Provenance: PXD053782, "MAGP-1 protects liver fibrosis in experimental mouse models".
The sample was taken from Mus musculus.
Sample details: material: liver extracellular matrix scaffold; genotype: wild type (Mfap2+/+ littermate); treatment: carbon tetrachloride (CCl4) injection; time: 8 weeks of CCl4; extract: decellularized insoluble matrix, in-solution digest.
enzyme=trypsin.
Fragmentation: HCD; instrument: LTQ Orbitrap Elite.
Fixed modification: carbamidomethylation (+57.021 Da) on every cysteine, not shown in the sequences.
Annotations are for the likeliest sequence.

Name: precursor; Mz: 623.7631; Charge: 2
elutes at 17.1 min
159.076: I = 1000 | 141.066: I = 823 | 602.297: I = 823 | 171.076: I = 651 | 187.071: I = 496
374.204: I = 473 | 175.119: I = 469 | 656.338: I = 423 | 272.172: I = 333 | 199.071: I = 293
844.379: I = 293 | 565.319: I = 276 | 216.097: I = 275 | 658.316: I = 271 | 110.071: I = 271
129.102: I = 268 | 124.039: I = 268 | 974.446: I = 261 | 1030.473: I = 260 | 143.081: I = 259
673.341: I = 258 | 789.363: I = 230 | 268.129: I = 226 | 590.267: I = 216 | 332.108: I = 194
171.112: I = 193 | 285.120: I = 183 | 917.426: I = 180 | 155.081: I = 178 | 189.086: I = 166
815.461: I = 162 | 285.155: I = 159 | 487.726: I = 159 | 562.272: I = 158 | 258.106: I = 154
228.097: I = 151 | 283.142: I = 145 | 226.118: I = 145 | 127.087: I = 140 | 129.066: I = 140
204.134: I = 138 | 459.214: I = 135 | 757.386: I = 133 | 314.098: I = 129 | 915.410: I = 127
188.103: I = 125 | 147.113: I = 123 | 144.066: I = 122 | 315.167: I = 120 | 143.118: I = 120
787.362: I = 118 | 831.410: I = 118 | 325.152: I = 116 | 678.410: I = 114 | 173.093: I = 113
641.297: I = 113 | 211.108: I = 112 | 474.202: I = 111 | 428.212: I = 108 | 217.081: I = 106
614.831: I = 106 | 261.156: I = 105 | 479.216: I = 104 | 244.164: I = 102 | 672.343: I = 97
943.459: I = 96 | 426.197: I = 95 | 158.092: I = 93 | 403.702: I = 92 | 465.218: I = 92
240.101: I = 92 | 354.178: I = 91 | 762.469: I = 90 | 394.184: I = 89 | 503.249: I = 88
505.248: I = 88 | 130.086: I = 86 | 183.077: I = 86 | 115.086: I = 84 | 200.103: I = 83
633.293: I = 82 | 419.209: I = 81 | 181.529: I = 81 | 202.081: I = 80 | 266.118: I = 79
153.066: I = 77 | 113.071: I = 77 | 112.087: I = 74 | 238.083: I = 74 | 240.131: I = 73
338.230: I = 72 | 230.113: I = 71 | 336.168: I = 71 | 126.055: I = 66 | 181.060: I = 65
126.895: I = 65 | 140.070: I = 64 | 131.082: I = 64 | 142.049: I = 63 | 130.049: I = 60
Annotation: 175.119 is y(1), 272.172 is y(2), 658.316 is y(6), 787.362 is y(7), 394.184 is y(7)^2, 844.379 is y(8), 915.410 is y(9), 217.081 is b(2), 332.108 is b(3), 158.092 is y(1)-NH3, 199.071 is b(2)-H2O, 314.098 is b(3)-H2O, 189.086 is a(2), 112.087 is imm. R-NH3
Hits:
1. DTDAGEGAEEPR | confident
Modifications: none; Elemental formula: C48H75N15O24; Calculated monoisotopic mass: 1245.5109 Da; Explained intensity: 16%; Backbone bonds with an ion: 7 of 11; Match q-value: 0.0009; From protein: Nuclear factor NF-kappa-B p100 subunit (Nfkb2, Q9WTK5); Neutral mass: 1245.512 Da; Order not shown by the fragments: D1-T2, G7-E10